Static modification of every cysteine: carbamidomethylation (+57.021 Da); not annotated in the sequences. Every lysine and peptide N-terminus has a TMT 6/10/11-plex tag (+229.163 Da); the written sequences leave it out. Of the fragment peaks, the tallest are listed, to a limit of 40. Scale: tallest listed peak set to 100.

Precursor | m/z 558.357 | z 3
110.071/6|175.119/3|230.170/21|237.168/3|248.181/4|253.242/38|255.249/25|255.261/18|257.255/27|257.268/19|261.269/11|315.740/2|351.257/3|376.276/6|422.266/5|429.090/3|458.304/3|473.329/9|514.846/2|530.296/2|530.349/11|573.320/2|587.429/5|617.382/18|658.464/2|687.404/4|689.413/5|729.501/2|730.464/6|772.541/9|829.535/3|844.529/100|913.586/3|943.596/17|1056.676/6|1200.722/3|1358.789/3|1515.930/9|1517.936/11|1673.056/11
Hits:
1. KAADVISGPK [99%]
Modified residues: only the fixed ones; Molecular formula: C67[13C]12H136N15[15N]3O20; Calculated mass: 1672.0492 Da; Bond coverage: 9 of 9; Residues the ladder does not order: none
Interpreted peaks: b4 = 844.529, tag ion = 230.170, y4 = 617.382, b5 = 943.596, precursor = 1673.056, y3 = 530.349, y2 = 473.329, b6 = 1056.676, y5 = 730.464, y1 = 376.276, b1 = 587.429, y6 = 829.535, y2 2+ = 237.168, b2 = 658.464, b3 = 729.501

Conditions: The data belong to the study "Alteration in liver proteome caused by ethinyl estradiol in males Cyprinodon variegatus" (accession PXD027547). Organism(s): Cyprinodon variegatus. The sample: run type: fraction series; material: liver; sex: male; TMT mix: 5 ethinyl estradiol 100 ng/L pools and 5 solvent control (DMSO) pools; time: 7 days exposure. The proteins underwent trypsin digestion. Mass spectrometer: LTQ Orbitrap Elite.